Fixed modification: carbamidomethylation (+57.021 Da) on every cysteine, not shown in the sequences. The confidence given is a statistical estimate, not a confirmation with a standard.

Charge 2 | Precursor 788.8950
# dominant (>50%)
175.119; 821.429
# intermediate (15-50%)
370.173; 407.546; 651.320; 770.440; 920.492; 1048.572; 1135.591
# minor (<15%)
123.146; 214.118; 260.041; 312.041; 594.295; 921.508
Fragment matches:
m/z 175.119: y1 +R
m/z 594.295: y4 +YQQ
m/z 651.320: y5 +G
m/z 821.429: y7 +GL
m/z 920.492: y8 +V
m/z 1048.572: y9 +Q
m/z 1135.591: y10 +S
m/z 214.118: b2 +VN
First choice: VNNNSQVGLGYQQR, 99%
Elemental formula: C65H105N23O23 | Precursor mass error: +0.1 ppm | Share of listed intensity explained: 76% | Cleavages seen: 8 of 13 | Order not shown by the fragments: V1-N2, G8-L9, Y11-Q13

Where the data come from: Cleavage enzyme: trypsin. The instrument used was Q Exactive HF.